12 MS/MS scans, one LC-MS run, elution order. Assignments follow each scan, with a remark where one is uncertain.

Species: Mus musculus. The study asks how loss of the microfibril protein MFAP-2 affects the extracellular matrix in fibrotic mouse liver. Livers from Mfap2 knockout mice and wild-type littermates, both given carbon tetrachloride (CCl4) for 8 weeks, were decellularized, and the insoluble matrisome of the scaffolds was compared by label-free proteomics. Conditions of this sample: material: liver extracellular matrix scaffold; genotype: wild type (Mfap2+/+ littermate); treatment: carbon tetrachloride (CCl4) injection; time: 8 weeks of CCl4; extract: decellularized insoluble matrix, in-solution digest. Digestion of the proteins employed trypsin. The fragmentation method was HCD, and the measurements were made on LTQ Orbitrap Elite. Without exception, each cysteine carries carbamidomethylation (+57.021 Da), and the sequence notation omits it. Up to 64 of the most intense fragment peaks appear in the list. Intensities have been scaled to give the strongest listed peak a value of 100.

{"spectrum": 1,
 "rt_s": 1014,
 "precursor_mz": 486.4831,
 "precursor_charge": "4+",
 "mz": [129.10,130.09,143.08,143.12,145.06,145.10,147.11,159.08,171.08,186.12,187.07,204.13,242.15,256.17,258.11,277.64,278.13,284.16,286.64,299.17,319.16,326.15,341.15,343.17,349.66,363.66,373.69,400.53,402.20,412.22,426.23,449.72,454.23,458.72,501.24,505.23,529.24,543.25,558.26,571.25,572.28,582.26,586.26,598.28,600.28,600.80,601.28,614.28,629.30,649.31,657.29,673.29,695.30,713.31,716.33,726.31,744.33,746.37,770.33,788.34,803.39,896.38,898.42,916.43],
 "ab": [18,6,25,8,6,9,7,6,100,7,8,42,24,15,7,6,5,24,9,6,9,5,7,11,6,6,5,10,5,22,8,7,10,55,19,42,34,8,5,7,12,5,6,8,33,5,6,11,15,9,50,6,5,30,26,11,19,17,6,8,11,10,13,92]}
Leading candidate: GERGEAGSP(+15.99)GIP(+15.99)GP(+15.99)KGEDGK
P(correct): 0.70
Other candidates: none of these 0.30
Fragment matches:
147.11	y(1) +K
204.13	y(2) +G
319.16	y(3) +D
505.23	y(5) +GE
746.37	y(7) +P(+15.99)K
373.69	y(7)++
803.39	y(8) +G
402.20	y(8)++
916.43	y(9) +P(+15.99)
458.72	y(9)++
400.53	y(12)+++ +P(+15.99)GI
629.30	y(19)+++
187.07	b(2) +GE
343.17	b(3) +R
529.24	b(5) +GE
657.29	b(7) +AG
744.33	b(8) +S
129.10	y(1)-H2O
130.09	y(1)-NH3
186.12	y(2)-H2O
898.42	y(9)-H2O
449.72	y(9)-H2O++
326.15	b(3)-NH3
582.26	b(6)-H2O
726.31	b(8)-H2O
363.66	b(8)-H2O++
896.38	b(10)-H2O
159.08	a(2)
501.24	a(5)
716.33	a(8)
143.08	int. P(+15.99)G-CO
145.06	int. GS
171.08	int. P(+15.99)G
242.15	int. P(+15.99)K
258.11	int. GEA
284.16	int. P(+15.99)GI
299.17	int. GP(+15.99)K
412.22	int. P(+15.99)GP(+15.99)K
454.23	int. P(+15.99)GIP(+15.99)G

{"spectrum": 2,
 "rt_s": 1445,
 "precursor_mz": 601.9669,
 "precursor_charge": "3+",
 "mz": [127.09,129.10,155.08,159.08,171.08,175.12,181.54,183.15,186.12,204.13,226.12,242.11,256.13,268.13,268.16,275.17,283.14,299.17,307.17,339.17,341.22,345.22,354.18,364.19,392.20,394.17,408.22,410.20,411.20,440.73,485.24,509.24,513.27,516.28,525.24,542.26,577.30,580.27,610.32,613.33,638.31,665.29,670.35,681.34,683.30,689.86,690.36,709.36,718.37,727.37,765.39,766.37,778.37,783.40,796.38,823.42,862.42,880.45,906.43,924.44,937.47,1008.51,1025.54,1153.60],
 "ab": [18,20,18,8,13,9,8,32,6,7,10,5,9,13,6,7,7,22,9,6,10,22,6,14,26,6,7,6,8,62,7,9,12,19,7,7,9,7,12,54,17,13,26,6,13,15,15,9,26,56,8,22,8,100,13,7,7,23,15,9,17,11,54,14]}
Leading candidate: TGPP(+15.99)GP(+15.99)SGIAGPP(+15.99)GPP(+15.99)GAAGK
P(correct): 0.70
Other candidates: none of these 0.30
Fragment matches:
204.13	y(2) +GK
275.17	y(3) +A
516.28	y(6) +P(+15.99)GA
613.33	y(7) +P
307.17	y(7)++
670.35	y(8) +G
783.40	y(9) +P(+15.99)
392.20	y(9)++
880.45	y(10) +P
440.73	y(10)++
937.47	y(11) +G
1008.51	y(12) +A
689.86	y(16)++
718.37	y(17)++ +G
823.42	y(19)++ +PP(+15.99)
159.08	b(2) +TG
256.13	b(3) +P
683.30	b(8)
796.38	b(9) +I
924.44	b(11) +AG
129.10	y(1)-H2O
186.12	y(2)-H2O
766.37	y(9)-NH3
681.34	y(16)-NH3++
709.36	y(17)-H2O++
665.29	b(8)-H2O
778.37	b(9)-H2O
906.43	b(11)-H2O
127.09	int. GP-CO
155.08	int. GP
171.08	int. P(+15.99)G
226.12	int. AGP
242.11	int. P(+15.99)GA
268.13	int. GPP(+15.99)
299.17	int. GIAG
339.17	int. AGPP(+15.99)
410.20	int. PP(+15.99)GAA
509.24	int. P(+15.99)GPP(+15.99)GA
690.36	y(16)++ M+1

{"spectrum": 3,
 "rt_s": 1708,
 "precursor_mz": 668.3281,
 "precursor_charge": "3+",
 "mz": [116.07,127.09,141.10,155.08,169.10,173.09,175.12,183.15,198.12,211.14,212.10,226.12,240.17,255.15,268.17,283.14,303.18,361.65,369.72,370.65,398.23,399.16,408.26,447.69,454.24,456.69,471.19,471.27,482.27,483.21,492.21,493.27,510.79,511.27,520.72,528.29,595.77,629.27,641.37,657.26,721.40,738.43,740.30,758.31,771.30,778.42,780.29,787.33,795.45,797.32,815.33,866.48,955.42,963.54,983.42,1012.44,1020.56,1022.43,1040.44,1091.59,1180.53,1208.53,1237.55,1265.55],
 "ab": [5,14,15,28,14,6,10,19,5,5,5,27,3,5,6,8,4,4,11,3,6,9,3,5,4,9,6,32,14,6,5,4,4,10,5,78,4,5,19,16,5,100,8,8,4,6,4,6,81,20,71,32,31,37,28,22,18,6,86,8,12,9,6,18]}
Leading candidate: (+27.99)-NGDRGETGPAGPAGPIGPAGAR
P(correct): 0.85
Other candidates: none of these 0.15
Mass error: +0.4 ppm | Share of listed intensity explained: 96% | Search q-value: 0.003 | Organism: Mus musculus | Stretches of unproven order: N1-R4, G5-E6, P18-A19, G20-A21
Fragment matches:
175.12	y(1) +R
303.18	y(3) +GA
471.27	y(5) +PA
528.29	y(6) +G
641.37	y(7) +I
738.43	y(8) +P
369.72	y(8)++
795.45	y(9) +G
398.23	y(9)++
866.48	y(10) +A
963.54	y(11) +P
482.27	y(11)++
1020.56	y(12) +G
510.79	y(12)++
1091.59	y(13) +A
471.19	b(4)
657.26	b(6) +GE
758.31	b(7) +T
815.33	b(8) +G
456.69	b(9)++ +P
983.42	b(10) +A
492.21	b(10)++
1040.44	b(11) +G
520.72	b(11)++
1208.53	b(13) +PA
1265.55	b(14) +G
454.24	y(5)-NH3
511.27	y(6)-NH3
721.40	y(8)-NH3
778.42	y(9)-NH3
740.30	b(7)-H2O
370.65	b(7)-H2O++
797.32	b(8)-H2O
399.16	b(8)-H2O++
447.69	b(9)-H2O++
483.21	b(10)-H2O++
1022.43	b(11)-H2O
595.77	b(13)-H2O++
629.27	a(6)
787.33	a(8)
955.42	a(10)
1012.44	a(11)
1180.53	a(13)
1237.55	a(14)
127.09	int. GP-CO
141.10	int. PA-CO
155.08	int. GP
169.10	int. PA
183.15	int. PI-CO
211.14	int. PI
226.12	int. GPA
268.17	int. GPI
283.14	int. GPAG
493.27	int. PAGPIG

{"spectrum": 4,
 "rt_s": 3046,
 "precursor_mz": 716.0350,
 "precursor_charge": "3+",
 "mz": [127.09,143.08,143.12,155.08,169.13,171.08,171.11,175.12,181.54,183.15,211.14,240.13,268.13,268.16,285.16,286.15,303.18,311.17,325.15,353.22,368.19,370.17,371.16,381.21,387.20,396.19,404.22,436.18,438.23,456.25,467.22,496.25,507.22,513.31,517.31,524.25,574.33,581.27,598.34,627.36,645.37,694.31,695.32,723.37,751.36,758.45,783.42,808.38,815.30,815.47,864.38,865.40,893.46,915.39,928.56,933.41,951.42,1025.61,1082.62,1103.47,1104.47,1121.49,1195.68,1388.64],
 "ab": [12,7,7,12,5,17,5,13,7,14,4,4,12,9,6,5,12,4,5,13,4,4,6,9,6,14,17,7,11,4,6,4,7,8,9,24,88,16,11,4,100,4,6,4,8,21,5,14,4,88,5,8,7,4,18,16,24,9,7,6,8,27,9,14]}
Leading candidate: GPP(+15.99)GAQGP(+15.99)P(+15.99)GSP(+15.99)GPLGIAGLTGAR
P(correct): 0.70
Other candidates: GP(+15.99)PGAQGP(+15.99)P(+15.99)GSP(+15.99)GPLGIAGLTGAR 0.05; none of these 0.25
Fragment matches under the best match:
175.12	y(1) +R
303.18	y(3) +GA
404.22	y(4) +T
517.31	y(5) +L
574.33	y(6) +G
645.37	y(7) +A
758.45	y(8) +I
815.47	y(9) +G
928.56	y(10) +L
1025.61	y(11) +P
513.31	y(11)++
1082.62	y(12) +G
1195.68	y(13) +P(+15.99)
598.34	y(13)++
783.42	y(17)++
155.08	b(2) +GP
268.13	b(3) +P(+15.99)
325.15	b(4) +G
396.19	b(5) +A
524.25	b(6) +Q
581.27	b(7) +G
694.31	b(8) +P(+15.99)
864.38	b(10) +P(+15.99)G
951.42	b(11) +S
1121.49	b(13) +P(+15.99)G
1388.64	b(16) +PLG
286.15	y(3)-NH3
387.20	y(4)-NH3
627.36	y(7)-H2O
507.22	b(6)-NH3
933.41	b(11)-H2O
1103.47	b(13)-H2O
127.09	a(2)
240.13	a(3)
368.19	a(5)
496.25	a(6)
143.08	int. P(+15.99)G-CO
143.12	int. LG-CO
171.08	int. P(+15.99)G
171.11	int. LG
183.15	int. PL-CO
211.14	int. PL
268.16	int. GPL
370.17	int. P(+15.99)GAQ
371.16	int. P(+15.99)P(+15.99)GS
381.21	int. P(+15.99)GPL
438.23	int. P(+15.99)GPLG
467.22	int. PP(+15.99)GAQ
1104.47	b(13)-H2O M+1

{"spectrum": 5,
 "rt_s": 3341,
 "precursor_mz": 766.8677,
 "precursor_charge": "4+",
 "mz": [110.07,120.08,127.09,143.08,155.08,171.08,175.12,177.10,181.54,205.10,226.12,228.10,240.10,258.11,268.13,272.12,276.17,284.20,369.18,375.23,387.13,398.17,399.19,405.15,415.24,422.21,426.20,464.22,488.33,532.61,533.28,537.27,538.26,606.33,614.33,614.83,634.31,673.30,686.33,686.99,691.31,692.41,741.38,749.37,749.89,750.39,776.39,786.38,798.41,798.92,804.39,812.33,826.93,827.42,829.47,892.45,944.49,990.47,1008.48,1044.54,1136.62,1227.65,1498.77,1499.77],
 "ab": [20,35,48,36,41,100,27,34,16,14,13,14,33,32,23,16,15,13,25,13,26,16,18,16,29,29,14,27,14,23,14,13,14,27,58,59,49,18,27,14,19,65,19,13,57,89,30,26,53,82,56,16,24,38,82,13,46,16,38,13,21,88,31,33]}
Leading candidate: GFP(+15.99)GPP(+15.99)GPDGLP(+15.99)GSMGPP(+15.99)GTPSVDHGFLVTR
P(correct): 0.20
Other candidates: GFP(+15.99)GPPGPDGLP(+15.99)GSM(+15.99)GPP(+15.99)GTPSVDHGFLVTR 0.10; none of these 0.70
Fragment matches under the best match:
175.12	y(1) +R
276.17	y(2) +T
375.23	y(3) +V
488.33	y(4) +L
692.41	y(6) +GF
829.47	y(7) +H
415.24	y(7)++
944.49	y(8) +D
1227.65	y(11) +PSV
614.33	y(11)++
1498.77	y(14) +P(+15.99)GT
749.89	y(14)++
798.41	y(15)++ +P
532.61	y(15)+++
826.93	y(16)++ +G
892.45	y(17)++ +M
205.10	b(2) +GF
741.38	y(14)-NH3++
177.10	a(2)
240.10	int. P(+15.99)GS-H2O
258.11	int. P(+15.99)GS
268.13	int. P(+15.99)GP
272.12	int. P(+15.99)GT
369.18	int. PP(+15.99)GT
399.19	int. DGLP(+15.99)
110.07	Imm-H
120.08	Imm-F
614.83	y(11)++ M+1
750.39	y(14)++ M+1
798.92	y(15)++ M+1
827.42	y(16)++ M+1
1499.77	y(14) M+1

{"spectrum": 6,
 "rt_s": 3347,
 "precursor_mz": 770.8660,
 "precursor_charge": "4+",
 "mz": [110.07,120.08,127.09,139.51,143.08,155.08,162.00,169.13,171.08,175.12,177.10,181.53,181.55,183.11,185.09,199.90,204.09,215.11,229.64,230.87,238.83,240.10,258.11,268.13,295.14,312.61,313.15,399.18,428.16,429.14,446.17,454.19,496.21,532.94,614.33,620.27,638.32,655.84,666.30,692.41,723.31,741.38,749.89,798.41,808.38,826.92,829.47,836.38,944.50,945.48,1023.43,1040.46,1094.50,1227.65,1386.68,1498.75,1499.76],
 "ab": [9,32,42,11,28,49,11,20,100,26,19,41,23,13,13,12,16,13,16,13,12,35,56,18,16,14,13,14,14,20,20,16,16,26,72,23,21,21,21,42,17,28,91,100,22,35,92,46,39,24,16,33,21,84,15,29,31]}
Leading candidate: GFP(+15.99)GP(+15.99)P(+15.99)GPDGLP(+15.99)GSMGPP(+15.99)GTPSVDHGFLVTR
P(correct): 0.25
Other candidates: none of these 0.75
Fragment matches:
175.12	y(1) +R
692.41	y(6)
829.47	y(7) +H
944.50	y(8) +D
1227.65	y(11) +PSV
614.33	y(11)++
1498.75	y(14) +P(+15.99)GT
749.89	y(14)++
798.41	y(15)++ +P
826.92	y(16)++ +G
808.38	y(24)+++
1040.46	b(11)
655.84	y(12)-H2O++
741.38	y(14)-NH3++
177.10	a(2)
127.09	int. GP-CO
143.08	int. P(+15.99)G-CO
155.08	int. GP
171.08	int. P(+15.99)G
185.09	int. PS
240.10	int. P(+15.99)GS-H2O
258.11	int. P(+15.99)GS
268.13	int. P(+15.99)GP
399.18	int. DGLP(+15.99)
446.17	int. P(+15.99)GSMG
454.19	int. P(+15.99)GP(+15.99)P(+15.99)G
496.21	int. P(+15.99)P(+15.99)GPD
110.07	Imm-H
120.08	Imm-F
1499.76	y(14) M+1

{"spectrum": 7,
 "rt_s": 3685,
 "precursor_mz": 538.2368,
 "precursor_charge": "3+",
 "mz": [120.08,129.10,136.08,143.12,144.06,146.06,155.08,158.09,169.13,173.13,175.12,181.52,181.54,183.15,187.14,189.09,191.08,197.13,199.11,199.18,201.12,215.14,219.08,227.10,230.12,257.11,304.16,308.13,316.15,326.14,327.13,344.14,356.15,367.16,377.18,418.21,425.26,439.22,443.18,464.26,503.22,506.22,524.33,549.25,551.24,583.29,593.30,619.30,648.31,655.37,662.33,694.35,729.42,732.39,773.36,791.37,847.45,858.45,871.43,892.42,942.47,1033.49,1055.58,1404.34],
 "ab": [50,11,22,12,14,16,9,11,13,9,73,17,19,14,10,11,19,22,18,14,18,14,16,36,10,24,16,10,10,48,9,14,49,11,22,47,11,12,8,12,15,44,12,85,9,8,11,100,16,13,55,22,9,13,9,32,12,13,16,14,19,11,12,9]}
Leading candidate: MSPEEFTEIMNQ(+0.98)R
P(correct): 0.95
Other candidates: none
Mass error: -1.4 ppm | Share of listed intensity explained: 37% | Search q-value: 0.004 | Organism: Mus musculus | Stretches of unproven order: M1-S2, P3-F6
Fragment matches:
175.12	y(1) +R
304.16	y(2) +Q(+0.98)
418.21	y(3) +N
549.25	y(4) +M
662.33	y(5) +I
791.37	y(6) +E
892.42	y(7) +T
219.08	b(2) +MS
158.09	y(1)-NH3
773.36	y(6)-H2O
191.08	a(2)
356.15	int. PEE
443.18	int. SPEE
503.22	int. PEEF
120.08	Imm-F

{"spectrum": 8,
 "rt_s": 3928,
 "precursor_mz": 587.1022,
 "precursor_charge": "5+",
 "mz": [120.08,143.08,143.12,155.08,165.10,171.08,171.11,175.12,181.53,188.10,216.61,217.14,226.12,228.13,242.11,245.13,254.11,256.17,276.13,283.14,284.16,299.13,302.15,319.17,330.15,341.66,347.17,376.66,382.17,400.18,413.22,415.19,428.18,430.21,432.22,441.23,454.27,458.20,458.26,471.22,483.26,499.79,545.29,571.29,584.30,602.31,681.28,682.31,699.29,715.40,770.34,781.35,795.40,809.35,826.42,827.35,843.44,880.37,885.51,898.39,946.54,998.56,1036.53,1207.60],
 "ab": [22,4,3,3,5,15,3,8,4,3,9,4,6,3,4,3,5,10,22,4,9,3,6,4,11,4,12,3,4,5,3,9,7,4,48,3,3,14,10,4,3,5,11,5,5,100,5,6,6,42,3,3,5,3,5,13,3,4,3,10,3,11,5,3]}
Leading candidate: GPSGEP(+15.99)GTAGAP(+15.99)GTAGPQGLLGAP(+15.99)GILGLP(+15.99)GSR
P(correct): 0.35
Other candidates: none of these 0.65
Fragment matches:
175.12	y(1) +R
319.17	y(3) +GS
432.22	y(4) +P(+15.99)
216.61	y(4)++
885.51	y(9)
998.56	y(10) +P(+15.99)
499.79	y(10)++
155.08	b(2) +GP
242.11	b(3) +S
299.13	b(4) +G
428.18	b(5) +E
699.29	b(8) +P(+15.99)GT
770.34	b(9) +A
827.35	b(10) +G
898.39	b(11) +A
302.15	y(3)-NH3
415.19	y(4)-NH3
681.28	b(8)-H2O
809.35	b(10)-H2O
880.37	b(11)-H2O
400.18	a(5)
226.12	int. AGP
283.14	int. GPQ
284.16	int. P(+15.99)GI
454.27	int. P(+15.99)GILG
471.22	int. P(+15.99)GTAGA

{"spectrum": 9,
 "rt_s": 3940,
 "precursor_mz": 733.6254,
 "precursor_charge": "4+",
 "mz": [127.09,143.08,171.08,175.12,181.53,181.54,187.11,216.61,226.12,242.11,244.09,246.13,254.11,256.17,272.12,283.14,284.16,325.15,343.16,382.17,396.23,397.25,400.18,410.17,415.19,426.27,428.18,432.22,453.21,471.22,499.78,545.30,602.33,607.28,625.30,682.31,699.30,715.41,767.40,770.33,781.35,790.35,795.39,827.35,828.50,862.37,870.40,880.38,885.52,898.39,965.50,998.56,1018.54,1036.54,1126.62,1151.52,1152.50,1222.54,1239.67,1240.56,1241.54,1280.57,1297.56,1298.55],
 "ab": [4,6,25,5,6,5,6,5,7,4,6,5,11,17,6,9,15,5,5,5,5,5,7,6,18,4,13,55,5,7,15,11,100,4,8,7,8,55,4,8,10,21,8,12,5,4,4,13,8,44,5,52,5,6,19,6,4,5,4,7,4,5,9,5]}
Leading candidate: GPSGEP(+15.99)GTAGAP(+15.99)GTAGPQGLLGAP(+15.99)GILGLP(+15.99)GSR
P(correct): 0.70
Other candidates: none of these 0.30
Fragment matches:
175.12	y(1) +R
432.22	y(4) +P(+15.99)GS
216.61	y(4)++
545.30	y(5) +L
602.33	y(6) +G
715.41	y(7) +L
828.50	y(8) +I
885.52	y(9) +G
998.56	y(10) +P(+15.99)
499.78	y(10)++
1126.62	y(12) +GA
242.11	b(3) +GPS
428.18	b(5) +GE
699.30	b(8) +P(+15.99)GT
770.33	b(9) +A
827.35	b(10) +G
898.39	b(11) +A
1297.56	b(16)
415.19	y(4)-NH3
410.17	b(5)-H2O
880.38	b(11)-H2O
1222.54	b(15)-H2O
127.09	a(2)
400.18	a(5)
870.40	a(11)
143.08	int. P(+15.99)G-CO
171.08	int. P(+15.99)G
226.12	int. PQ
254.11	int. P(+15.99)GT-H2O
272.12	int. P(+15.99)GT
283.14	int. GPQ
284.16	int. P(+15.99)GI
343.16	int. P(+15.99)GTA
396.23	int. PQGL
397.25	int. P(+15.99)GIL
471.22	int. P(+15.99)GTAGA

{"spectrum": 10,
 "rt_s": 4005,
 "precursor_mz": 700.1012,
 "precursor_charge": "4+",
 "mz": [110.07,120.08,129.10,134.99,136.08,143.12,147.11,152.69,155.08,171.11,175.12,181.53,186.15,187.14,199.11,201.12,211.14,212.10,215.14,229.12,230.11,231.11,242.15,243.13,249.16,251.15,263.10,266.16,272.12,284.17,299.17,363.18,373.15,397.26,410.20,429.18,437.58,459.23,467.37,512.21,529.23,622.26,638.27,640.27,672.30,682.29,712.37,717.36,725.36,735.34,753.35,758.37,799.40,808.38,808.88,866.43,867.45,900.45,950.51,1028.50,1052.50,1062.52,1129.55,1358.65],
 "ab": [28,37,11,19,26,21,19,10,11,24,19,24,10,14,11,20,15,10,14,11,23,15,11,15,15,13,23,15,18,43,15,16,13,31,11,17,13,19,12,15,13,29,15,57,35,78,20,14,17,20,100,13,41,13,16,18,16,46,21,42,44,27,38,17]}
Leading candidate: GDTHTQILEGLQFNLTQTSEADIHK with an M+1 precursor
P(correct): 0.99
Other candidates: none
Share of listed intensity explained: 59% | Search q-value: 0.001 | Stretches of unproven order: G1-T5, E9-G10, L11-L15, E20-D22
Fragment matches:
147.11	y(1) +K
284.17	y(2) +H
397.26	y(3) +I
712.37	y(6) +EAD
799.40	y(7) +S
900.45	y(8) +T
1028.50	y(9) +Q
1129.55	y(10) +T
512.21	b(5)
640.27	b(6) +Q
753.35	b(7) +I
866.43	b(8) +L
1052.50	b(10) +EG
129.10	y(1)-H2O
266.16	y(2)-H2O
622.26	b(6)-H2O
735.34	b(7)-H2O
725.36	a(7)
143.12	int. GL-CO
171.11	int. GL
187.14	int. LT-CO
201.12	int. DI-CO
212.10	int. TQ-H2O
215.14	int. LT
229.12	int. DI
230.11	int. TQ
242.15	int. QI
243.13	int. LE
251.15	int. IH
299.17	int. GLQ
110.07	Imm-H
120.08	Imm-F

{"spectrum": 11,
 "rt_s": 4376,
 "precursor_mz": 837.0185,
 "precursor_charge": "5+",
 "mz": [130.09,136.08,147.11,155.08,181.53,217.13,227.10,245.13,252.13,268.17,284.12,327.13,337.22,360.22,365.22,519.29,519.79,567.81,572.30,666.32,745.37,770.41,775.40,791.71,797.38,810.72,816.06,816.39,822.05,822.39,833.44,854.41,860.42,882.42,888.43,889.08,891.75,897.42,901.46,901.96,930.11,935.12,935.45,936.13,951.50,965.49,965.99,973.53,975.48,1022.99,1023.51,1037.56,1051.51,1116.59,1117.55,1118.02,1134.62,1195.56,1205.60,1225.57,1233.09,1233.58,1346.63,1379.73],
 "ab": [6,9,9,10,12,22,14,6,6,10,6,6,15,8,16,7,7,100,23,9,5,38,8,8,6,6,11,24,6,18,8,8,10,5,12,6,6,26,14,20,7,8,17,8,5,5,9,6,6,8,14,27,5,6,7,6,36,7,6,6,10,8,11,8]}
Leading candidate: EAPRPDYLLRPCPVHQN(+0.98)GMSSGPQLPFPPGLPTPDNVK with an M+1 precursor
P(correct): 0.85
Other candidates: none of these 0.15
Share of listed intensity explained: 58% | Stretches of unproven order: E1-D6, Y7-H15, M19-G22, Q24-F27, P29-L31, P32-T33, P34-D35, N36-V37
Fragment matches:
147.11	y(1) +K
360.22	y(3) +NV
572.30	y(5) +PD
770.41	y(7) +PT
1037.56	y(10) +PGL
519.29	y(10)++
1134.62	y(11) +P
567.81	y(11)++
666.32	b(6)
901.46	b(15)++
965.49	b(16)++ +Q
1022.99	b(17)++ +N(+0.98)
1051.51	b(18)++ +G
822.05	b(22)+++
854.41	b(23)+++ +P
130.09	y(1)-NH3
965.99	y(19)-NH3++
1117.55	y(22)-NH3++
1195.56	b(21)-NH3++
155.08	int. GP
217.13	int. PF-CO
245.13	int. PF
252.13	int. PPG
268.17	int. PGL
365.22	int. PPGL
136.08	Imm-Y
519.79	y(10)++ M+1
822.39	b(22)+++ M+1
901.96	b(15)++ M+1

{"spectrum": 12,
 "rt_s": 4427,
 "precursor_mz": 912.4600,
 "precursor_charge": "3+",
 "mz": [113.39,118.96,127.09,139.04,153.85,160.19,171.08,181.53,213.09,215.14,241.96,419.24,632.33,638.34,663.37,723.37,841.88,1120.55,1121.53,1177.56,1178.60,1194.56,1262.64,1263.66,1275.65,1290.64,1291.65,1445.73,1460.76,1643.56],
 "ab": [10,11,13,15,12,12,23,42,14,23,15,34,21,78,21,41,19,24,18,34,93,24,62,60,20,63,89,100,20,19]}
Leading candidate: no reliable match